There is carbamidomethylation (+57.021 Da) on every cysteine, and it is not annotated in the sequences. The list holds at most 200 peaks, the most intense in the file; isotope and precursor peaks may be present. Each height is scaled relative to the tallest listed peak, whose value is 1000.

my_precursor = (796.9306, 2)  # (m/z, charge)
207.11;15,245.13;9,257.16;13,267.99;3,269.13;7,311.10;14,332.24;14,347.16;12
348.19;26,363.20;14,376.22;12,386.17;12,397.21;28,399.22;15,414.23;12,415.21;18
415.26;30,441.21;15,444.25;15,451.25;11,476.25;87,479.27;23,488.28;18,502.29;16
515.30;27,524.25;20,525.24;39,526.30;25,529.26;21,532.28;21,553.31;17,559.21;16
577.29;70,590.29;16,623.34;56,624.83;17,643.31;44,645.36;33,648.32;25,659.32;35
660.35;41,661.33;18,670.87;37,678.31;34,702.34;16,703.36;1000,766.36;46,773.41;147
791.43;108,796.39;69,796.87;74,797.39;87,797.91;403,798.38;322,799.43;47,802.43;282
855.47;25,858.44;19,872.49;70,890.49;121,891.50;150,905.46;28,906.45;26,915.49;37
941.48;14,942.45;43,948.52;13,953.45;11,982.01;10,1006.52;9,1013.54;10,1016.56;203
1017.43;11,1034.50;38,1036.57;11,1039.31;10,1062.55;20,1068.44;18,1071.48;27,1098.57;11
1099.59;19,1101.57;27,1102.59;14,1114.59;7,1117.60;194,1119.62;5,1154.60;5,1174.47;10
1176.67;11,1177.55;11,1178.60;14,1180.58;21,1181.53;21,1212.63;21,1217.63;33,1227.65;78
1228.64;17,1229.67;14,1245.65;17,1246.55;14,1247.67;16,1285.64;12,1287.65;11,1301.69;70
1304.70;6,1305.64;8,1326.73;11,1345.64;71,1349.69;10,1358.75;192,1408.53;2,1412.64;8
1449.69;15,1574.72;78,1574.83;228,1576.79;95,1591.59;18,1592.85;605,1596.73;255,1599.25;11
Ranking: {"SFLQTK[hydroxyisobutyryl]VPETTQK": "90%"}
Molecular formula: C71H117N17O24; Theoretical neutral mass: 1591.8457 Da; Error: +0.6 ppm; Matched intensity: 50%; Bonds covered: 7 of 12; Taxon: Mus musculus; Termini: one end was not made by the enzyme
Marked peaks: 376.22 y3; 703.36 y6; 802.43 y7; 1016.56 y8; 1117.60 y9; 1245.65 y10; 623.34 y10++; 1358.75 y11; 348.19 b3; 476.25 b4; 577.29 b5; 791.43 b6; 890.49 b7; 1217.63 b10; 257.16 y2-H2O; 1099.59 y9-H2O; 1227.65 y10-H2O; 1228.64 y10-NH3; 670.87 y11-H2O++; 773.41 b6-H2O; 872.49 b7-H2O; 1098.57 b9-H2O; 207.11 a2; 1592.85 precursor; 415.26 TK[hydroxyisobutyryl]V internal; 444.25 QTK[hydroxyisobutyryl] internal

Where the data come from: The sample was sourced from Mus musculus. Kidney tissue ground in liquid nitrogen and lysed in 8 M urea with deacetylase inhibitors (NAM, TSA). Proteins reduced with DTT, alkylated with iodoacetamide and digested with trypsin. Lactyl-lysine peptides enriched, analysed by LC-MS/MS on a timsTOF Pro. Sample conditions: material: kidney. The peptides come from proteins digested with trypsin. Measurements were performed with timsTOF Pro as the instrument. These are deconvoluted peaks, so an ion of higher charge, the precursor included, can appear at its 1+ m/z.